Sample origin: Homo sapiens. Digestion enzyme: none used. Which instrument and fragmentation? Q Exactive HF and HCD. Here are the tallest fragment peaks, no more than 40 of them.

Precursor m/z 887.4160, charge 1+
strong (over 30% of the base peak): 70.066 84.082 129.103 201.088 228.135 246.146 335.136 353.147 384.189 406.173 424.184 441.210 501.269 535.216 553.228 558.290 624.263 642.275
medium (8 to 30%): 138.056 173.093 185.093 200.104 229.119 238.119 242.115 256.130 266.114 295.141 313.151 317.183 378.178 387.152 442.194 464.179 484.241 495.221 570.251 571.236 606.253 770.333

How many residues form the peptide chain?
The peptide has 9 residues.

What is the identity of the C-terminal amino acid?
Valine, i.e. V.

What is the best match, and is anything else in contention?
- AEASPDAQV, probability 98%

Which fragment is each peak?
70.066 imm(P); 246.146 y2; 642.275 b7; 201.088 b2; 624.263 b7-H2O; 553.228 b6-H2O; 228.135 y2-H2O; 238.119 internal ASP-H2O; 571.236 b6; 173.093 a2; 770.333 b8; 256.130 internal ASP; 317.183 y3

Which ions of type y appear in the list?
y2 and y3.